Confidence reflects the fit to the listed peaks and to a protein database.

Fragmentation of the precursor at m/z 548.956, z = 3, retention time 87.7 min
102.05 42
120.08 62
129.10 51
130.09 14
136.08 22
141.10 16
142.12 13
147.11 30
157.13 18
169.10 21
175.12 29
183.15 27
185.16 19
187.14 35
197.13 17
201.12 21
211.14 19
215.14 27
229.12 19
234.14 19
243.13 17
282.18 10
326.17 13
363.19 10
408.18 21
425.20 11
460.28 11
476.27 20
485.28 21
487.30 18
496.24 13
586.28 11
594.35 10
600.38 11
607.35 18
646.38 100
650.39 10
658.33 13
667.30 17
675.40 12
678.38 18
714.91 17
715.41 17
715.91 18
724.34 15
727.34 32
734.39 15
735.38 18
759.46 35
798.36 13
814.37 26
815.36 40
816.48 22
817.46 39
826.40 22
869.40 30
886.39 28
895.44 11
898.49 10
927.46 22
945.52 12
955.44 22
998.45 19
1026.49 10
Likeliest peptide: NDKDLNDAIGILESK
Estimated confidence: very high
Other candidates: nothing close
Mods: none
Formula: C69H117N19O27
Calculated mass: 1643.8366 Da
Cleavages seen: 9 of 14
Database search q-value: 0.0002
Neutral mass: 1643.846 Da
Fragment assignments: imm(E) = 102.05; y1-H2O = 129.10; y1-NH3 = 130.09; y1 = 147.11; y2 = 234.14; y3 = 363.19; b7^2+ = 408.18; y4 = 476.27; b5 = 586.28; y6 = 646.38; y7 = 759.46; b8 = 886.39; y9 = 945.52

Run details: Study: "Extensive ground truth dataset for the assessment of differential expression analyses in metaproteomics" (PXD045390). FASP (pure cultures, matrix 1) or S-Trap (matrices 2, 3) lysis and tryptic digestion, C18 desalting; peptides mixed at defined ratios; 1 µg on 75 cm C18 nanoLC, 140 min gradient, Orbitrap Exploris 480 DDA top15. The protein sample was treated with trypsin for digestion. Setup: Orbitrap Exploris 480, HCD.